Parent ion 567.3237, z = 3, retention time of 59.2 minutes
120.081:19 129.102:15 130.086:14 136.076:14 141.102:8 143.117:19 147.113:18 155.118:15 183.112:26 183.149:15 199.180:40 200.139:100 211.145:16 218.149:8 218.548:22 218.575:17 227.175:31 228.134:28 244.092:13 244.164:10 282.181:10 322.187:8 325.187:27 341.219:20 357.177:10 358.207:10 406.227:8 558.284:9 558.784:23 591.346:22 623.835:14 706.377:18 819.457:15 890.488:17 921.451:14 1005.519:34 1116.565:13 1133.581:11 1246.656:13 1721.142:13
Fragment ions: 147.11 y(1); 218.15 y(2); 406.23 y(4); 591.35 y(5); 706.38 y(6); 819.46 y(7); 890.49 y(8); 1005.52 y(9); 1133.58 y(10); 1246.66 y(11); 623.84 y(11)++; 228.13 b(2); 341.22 b(3); 129.10 y(1)-H2O; 130.09 y(1)-NH3; 1116.57 y(10)-NH3; 558.28 y(10)-H2O++; 558.78 y(10)-NH3++; 200.14 a(2); 199.18 LI-CO internal; 227.18 LI internal; 244.09 QD internal; 357.18 LQD internal
Rank 1: NLILLQDALDK[+57.0215]STAK, probability 90%
Modifications: carbamidomethylation on K11; Molecular formula: C74H130N20O25; Theoretical neutral mass: 1698.9516 Da; Share of listed intensity explained: 65%; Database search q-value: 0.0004; Source protein: Paramyosin, long form (Prm, P35415); Measured neutral mass: 1698.949 Da; Order taken from the database: N1-L2, S12-T13

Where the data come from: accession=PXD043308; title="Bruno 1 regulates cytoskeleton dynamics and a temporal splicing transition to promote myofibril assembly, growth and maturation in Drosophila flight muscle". Sample source (organism): Drosophila melanogaster. The sample: material: flight muscle. The proteins had been digested by trypsin. Fragmentation: HCD; instrument: Q Exactive HF.